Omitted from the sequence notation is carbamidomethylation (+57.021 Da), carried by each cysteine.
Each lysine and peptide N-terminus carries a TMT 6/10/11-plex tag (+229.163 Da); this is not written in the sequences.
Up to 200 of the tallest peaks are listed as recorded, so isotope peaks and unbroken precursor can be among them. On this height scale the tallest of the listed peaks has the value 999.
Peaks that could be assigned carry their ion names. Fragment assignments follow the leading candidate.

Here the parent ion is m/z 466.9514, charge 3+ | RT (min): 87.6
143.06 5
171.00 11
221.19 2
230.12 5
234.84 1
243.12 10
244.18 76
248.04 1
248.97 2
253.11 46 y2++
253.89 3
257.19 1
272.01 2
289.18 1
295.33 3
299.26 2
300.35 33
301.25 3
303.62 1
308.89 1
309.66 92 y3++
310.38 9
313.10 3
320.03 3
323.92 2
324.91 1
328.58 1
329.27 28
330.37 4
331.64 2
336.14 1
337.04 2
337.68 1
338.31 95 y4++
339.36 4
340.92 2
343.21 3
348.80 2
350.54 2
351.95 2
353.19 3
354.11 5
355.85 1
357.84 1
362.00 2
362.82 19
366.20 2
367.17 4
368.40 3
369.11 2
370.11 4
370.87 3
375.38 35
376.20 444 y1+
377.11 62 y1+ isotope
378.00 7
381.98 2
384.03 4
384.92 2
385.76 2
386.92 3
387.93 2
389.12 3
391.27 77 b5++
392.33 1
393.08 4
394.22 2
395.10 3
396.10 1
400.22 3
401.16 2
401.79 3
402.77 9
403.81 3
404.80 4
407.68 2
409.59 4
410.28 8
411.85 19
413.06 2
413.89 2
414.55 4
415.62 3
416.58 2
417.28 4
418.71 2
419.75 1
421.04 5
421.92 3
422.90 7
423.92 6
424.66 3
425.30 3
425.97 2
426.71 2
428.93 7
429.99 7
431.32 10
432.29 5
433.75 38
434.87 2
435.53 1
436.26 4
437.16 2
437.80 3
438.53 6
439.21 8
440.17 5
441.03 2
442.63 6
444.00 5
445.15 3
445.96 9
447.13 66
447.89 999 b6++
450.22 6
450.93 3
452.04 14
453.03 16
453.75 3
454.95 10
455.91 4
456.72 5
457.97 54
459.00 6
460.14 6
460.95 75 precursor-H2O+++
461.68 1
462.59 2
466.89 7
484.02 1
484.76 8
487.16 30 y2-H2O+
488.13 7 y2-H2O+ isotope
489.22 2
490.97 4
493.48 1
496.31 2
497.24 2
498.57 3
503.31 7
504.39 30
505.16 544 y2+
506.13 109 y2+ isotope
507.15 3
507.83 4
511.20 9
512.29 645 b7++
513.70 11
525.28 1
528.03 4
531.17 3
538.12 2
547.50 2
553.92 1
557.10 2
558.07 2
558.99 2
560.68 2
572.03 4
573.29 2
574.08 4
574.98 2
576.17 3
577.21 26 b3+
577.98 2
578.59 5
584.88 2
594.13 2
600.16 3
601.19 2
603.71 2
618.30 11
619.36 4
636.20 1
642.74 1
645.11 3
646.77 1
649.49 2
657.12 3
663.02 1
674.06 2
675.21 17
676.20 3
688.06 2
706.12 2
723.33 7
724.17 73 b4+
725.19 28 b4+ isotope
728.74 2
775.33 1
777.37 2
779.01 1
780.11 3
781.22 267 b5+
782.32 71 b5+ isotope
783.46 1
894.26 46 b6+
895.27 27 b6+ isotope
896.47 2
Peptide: LSFFGLEK
Probability correct: 0.99
Modifications: only the fixed ones | Chemical formula: C62[13C]8H109N11[15N]2O16 | Theoretical neutral mass: 1397.8324 Da | Share of listed intensity explained: 79% | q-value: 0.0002 | Source protein: Zinc transporter ZIP10 (Slc39a10, Q6P5F6) | Measured neutral mass: 1397.832 Da | Order taken from the database: L1-F3

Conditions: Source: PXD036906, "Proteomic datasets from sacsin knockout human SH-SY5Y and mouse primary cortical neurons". The sample was taken from Mus musculus. Protein digestion was performed with trypsin. Fragmentation technique: CID. MS2 resolution: low (0.5 m/z tolerance).